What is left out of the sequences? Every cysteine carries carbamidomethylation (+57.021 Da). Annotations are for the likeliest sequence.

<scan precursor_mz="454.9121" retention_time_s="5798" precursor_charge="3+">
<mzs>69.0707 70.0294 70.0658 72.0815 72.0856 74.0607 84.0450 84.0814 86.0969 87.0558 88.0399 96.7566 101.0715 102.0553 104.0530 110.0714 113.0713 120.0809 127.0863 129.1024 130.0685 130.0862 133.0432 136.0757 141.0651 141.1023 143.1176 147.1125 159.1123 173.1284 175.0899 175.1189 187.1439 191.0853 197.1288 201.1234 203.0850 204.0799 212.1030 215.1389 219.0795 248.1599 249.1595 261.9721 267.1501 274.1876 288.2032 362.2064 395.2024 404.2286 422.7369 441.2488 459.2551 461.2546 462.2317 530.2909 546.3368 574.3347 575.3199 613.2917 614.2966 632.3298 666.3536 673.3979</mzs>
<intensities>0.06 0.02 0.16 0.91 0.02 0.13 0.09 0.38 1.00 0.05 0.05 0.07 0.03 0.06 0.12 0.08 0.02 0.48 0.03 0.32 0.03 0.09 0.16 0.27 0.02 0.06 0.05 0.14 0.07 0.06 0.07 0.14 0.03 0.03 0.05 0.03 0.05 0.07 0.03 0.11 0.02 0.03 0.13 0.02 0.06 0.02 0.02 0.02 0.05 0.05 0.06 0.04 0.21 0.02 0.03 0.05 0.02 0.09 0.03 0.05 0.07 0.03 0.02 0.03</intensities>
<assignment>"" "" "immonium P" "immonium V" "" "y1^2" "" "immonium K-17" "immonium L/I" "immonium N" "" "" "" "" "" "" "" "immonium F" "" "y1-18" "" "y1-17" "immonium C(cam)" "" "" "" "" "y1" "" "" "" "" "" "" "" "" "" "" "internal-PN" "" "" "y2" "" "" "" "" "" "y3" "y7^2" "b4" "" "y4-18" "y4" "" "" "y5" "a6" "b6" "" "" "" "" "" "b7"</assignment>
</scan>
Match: KFGAIGVCAPNTK
Posterior probability: 0.99
Alternatives: none close
Mods: only the fixed ones | Formula: C60H99N17O17S | Theoretical neutral mass: 1361.7126 Da | Mass error: +1.4 ppm | Matched intensity: 65% | Bond coverage: 8 of 12 | Source protein: Luciferin 4-monooxygenase (TRIADDRAFT_19929, B3RJA0) | Position in protein: 344-356 | Order taken from the database: K1-A4, I5-G6

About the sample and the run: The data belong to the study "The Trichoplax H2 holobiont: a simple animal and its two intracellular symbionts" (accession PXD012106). Sampled organism(s): Trichoplax sp. H2. Recorded for this sample: material: whole animals. The protein sample was treated with trypsin for digestion. Acquisition details: instrument Q Exactive, fragmentation HCD.